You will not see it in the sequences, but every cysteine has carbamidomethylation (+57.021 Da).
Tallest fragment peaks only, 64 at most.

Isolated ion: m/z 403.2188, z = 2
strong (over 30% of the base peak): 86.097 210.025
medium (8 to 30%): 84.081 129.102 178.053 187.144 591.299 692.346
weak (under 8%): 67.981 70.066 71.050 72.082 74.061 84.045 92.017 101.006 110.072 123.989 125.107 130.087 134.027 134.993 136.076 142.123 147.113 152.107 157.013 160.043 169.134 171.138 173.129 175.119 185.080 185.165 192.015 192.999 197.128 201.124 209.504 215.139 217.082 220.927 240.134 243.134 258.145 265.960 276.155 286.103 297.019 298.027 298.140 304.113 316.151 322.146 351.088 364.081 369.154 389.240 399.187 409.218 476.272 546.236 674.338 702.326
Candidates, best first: {"LTDISEK": 0.55, "LTDSEIK": 0.15, "LTDSELK": 0.15, "anything else": 0.15}
Precursor neutral mass: 804.423 Da
Peaks accounted for for the first candidate:
74.061,Imm-T
84.045,Imm-E-H2O
84.081,Imm-K-NH3
86.097,Imm-L/I
129.102,y(1)-H2O
130.087,y(1)-NH3
147.113,y(1)
173.129,int. IS-CO
187.144,a(2)
197.128,b(2)-H2O
201.124,int. IS
215.139,b(2)
217.082,int. TD
258.145,y(2)-H2O
276.155,y(2)
298.140,int. DIS-H2O
316.151,int. DIS
476.272,y(4)
591.299,y(5)
674.338,y(6)-H2O
692.346,y(6)

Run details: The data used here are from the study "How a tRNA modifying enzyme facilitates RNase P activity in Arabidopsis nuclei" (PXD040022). The sample derives from Nicotiana benthamiana. Conditions of this sample: material: leaves; extract: immunoprecipitation. Proteolysis: trypsin. Measurements were performed with Q Exactive as the instrument.